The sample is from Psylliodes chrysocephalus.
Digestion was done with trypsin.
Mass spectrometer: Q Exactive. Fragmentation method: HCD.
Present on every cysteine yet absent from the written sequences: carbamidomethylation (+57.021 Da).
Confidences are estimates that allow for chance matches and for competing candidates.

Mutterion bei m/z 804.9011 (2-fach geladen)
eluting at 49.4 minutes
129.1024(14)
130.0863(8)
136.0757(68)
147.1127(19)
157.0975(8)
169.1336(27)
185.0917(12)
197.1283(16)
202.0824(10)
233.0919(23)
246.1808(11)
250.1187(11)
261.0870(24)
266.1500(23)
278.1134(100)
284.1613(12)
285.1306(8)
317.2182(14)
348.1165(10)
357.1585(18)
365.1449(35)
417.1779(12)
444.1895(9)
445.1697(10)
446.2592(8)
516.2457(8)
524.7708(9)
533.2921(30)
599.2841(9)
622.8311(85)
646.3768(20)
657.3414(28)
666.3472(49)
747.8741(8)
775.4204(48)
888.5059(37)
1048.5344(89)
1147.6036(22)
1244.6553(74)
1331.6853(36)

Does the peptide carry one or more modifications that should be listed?
No reportable modification.

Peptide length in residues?
Length: 14 residues.

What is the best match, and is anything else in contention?
YNSPVCIEISEAVK
Conf.: very high

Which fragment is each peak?
b2 278.11
y9 1048.53
y11++ 622.83
y11 1244.66
imm(Y) 136.08
y12++ 666.35
y7 775.42
y8 888.51
y12 1331.69
b3 365.14
y5 533.29
y12-H2O++ 657.34
internal-PV-CO 169.13
b2-NH3 261.09
internal-SPV-H2O 266.15
y10 1147.60
y6 646.38
y1 147.11
internal-PVC 357.16
internal-PV 197.13
y3 317.22
y1-H2O 129.10
internal-SP 185.09
internal-SPV 284.16
a2 250.12
y2 246.18
b3-NH3 348.12
b4-NH3 445.17
internal-NS 202.08
y9++ 524.77
b4-H2O 444.19
internal-PVCIE 599.28
y1-NH3 130.09
internal-CIEI 516.25
internal-SP-CO 157.10
y4 446.26

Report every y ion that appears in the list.
y1, y2, y3, y4, y5, y6, y7, y8, y9, y10, y11 and y12.

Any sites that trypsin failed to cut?
There are none.